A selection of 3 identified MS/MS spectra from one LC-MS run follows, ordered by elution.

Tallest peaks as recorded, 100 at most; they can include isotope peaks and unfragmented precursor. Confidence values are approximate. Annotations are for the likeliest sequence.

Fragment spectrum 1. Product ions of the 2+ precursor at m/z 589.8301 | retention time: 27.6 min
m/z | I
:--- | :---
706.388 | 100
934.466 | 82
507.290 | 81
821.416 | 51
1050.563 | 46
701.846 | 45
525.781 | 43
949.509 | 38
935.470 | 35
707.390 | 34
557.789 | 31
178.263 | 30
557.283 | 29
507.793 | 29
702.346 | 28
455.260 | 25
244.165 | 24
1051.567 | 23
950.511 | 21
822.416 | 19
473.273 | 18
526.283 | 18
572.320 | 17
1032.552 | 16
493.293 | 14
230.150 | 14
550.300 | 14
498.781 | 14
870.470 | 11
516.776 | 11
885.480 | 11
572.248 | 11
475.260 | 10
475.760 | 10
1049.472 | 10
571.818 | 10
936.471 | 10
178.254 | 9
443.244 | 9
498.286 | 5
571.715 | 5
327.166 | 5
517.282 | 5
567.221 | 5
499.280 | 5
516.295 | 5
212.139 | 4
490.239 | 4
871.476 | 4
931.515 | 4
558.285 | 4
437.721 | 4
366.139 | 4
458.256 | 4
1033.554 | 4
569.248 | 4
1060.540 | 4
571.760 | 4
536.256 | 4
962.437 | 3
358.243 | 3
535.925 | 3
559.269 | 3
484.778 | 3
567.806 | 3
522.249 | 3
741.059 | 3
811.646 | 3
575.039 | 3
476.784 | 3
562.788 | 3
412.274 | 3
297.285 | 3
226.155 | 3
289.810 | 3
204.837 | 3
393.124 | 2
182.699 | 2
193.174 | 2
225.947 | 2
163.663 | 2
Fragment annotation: 550.30 -> y4, 706.39 -> y6, 821.42 -> y7, 949.51 -> y8, 475.26 -> y8^2, 1050.56 -> y9, 525.78 -> y9^2, 230.15 -> b2, 358.24 -> b3, 473.27 -> b4, 507.29 -> b9^2, 1032.55 -> y9-H2O, 516.78 -> y9-H2O^2, 212.14 -> b2-H2O, 455.26 -> b4-H2O, 498.29 -> b9-H2O^2, 498.78 -> b9-NH3^2, 475.76 -> y8^2 13C, 499.28 -> b9-NH3^2 13C, 507.79 -> b9^2 13C, 517.28 -> y9-H2O^2 13C, 526.28 -> y9^2 13C, 707.39 -> y6 13C, 822.42 -> y7 13C, 950.51 -> y8 13C, 1033.55 -> y9-H2O 13C, 1051.57 -> y9 13C
First choice: KTKDGVREVF (good, 95%)
Chemical formula: C52H87N15O16
Mass error: +0.1 ppm

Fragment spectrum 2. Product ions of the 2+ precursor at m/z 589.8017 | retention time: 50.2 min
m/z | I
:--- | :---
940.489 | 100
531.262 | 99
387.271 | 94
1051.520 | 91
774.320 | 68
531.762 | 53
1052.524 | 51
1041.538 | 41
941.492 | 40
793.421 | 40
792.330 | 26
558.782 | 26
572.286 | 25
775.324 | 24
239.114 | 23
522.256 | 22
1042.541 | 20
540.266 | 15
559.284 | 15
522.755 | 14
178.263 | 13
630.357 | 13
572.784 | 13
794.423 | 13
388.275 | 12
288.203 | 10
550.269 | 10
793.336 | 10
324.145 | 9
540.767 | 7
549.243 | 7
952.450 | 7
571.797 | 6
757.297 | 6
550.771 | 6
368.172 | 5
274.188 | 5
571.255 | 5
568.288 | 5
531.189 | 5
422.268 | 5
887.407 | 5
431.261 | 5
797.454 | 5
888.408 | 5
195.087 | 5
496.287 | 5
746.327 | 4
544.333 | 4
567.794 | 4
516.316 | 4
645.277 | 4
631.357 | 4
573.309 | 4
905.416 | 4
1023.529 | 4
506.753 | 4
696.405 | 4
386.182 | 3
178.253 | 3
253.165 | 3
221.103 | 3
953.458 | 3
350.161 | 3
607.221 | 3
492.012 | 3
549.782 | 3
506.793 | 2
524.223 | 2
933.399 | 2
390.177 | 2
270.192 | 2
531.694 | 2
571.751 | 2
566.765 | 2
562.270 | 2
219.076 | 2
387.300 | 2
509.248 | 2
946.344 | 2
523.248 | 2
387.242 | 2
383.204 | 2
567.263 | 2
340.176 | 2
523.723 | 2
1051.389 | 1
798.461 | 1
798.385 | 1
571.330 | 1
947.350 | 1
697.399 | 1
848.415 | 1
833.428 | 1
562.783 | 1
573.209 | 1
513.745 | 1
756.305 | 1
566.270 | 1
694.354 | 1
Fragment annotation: 274.19 -> y2, 387.27 -> y3, 516.32 -> y4, 630.36 -> y5, 793.42 -> y6, 940.49 -> y7, 1041.54 -> y8, 239.11 -> b2, 386.18 -> b3, 549.24 -> b4, 792.33 -> b6, 905.42 -> b7, 531.26 -> b8^2, 1023.53 -> y8-H2O, 221.10 -> b2-H2O, 368.17 -> b3-H2O, 645.28 -> b5-H2O, 774.32 -> b6-H2O, 887.41 -> b7-H2O, 522.26 -> b8-H2O^2, 270.19 -> LR internal, 388.28 -> y3 13C, 522.76 -> b8-H2O^2 13C, 531.76 -> b8^2 13C, 631.36 -> y5 13C, 775.32 -> b6-H2O 13C, 793.34 -> b6 13C, 794.42 -> y6 13C, 888.41 -> b7-H2O 13C, 941.49 -> y7 13C, 1042.54 -> y8 13C
First choice: HTFYNELRV (firm, 99%)
Chemical formula: C54H79N15O15
Mass error: +0.7 ppm

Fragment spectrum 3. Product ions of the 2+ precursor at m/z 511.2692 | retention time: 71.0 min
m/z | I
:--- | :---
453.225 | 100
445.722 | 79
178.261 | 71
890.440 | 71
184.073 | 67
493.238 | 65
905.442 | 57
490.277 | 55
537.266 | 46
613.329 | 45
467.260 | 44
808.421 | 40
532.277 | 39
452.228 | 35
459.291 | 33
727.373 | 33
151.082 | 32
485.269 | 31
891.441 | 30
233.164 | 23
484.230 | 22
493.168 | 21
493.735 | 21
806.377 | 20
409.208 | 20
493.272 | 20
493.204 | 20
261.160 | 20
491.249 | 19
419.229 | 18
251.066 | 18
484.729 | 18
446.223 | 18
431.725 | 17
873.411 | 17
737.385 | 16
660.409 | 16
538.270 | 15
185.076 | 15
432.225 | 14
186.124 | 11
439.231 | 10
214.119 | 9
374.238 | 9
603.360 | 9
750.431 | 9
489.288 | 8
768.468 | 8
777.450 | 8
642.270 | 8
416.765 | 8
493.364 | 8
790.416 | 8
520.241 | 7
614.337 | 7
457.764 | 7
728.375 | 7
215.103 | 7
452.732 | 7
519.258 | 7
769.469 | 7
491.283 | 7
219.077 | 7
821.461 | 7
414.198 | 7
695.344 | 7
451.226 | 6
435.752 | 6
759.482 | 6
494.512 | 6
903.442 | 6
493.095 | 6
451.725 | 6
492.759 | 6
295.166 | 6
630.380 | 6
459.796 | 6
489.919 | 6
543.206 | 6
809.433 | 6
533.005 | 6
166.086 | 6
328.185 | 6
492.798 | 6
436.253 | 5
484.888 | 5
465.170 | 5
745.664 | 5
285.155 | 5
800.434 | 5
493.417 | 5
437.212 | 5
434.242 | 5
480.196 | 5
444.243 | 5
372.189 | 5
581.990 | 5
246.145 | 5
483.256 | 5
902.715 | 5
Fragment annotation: 295.17 -> y2, 409.21 -> y3, 537.27 -> y4, 737.39 -> y6, 808.42 -> y7, 214.12 -> b2, 285.16 -> b3, 372.19 -> b4, 485.27 -> b5, 613.33 -> b6, 727.37 -> b7, 890.44 -> b8, 519.26 -> y4-H2O, 520.24 -> y4-NH3, 790.42 -> y7-H2O, 467.26 -> b5-H2O, 873.41 -> b8-NH3, 186.12 -> a2, 538.27 -> y4 13C, 614.34 -> b6 13C, 728.38 -> b7 13C, 891.44 -> b8 13C
First choice: NVASIQNYL (firm, 99%)
Chemical formula: C45H72N12O15
Mass error: -0.2 ppm
Likely co-fragmented peptide: DVIYPM[Oxidation]AVV [z=2] - 215.10 -> b2, 328.19 -> b3, 491.25 -> b4, 532.28 -> y5, 695.34 -> y6, 806.38 -> b7, 905.44 -> b8

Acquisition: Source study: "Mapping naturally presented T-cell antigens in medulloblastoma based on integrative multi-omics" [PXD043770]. This sample is of Homo sapiens origin. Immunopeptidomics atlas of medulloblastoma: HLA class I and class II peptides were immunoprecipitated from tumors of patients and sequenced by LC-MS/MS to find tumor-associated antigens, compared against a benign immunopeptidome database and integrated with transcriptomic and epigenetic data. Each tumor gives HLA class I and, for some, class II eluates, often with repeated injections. The analysis was done without digesting the sample with a protease. Acquisition: CID on Orbitrap Fusion Lumos.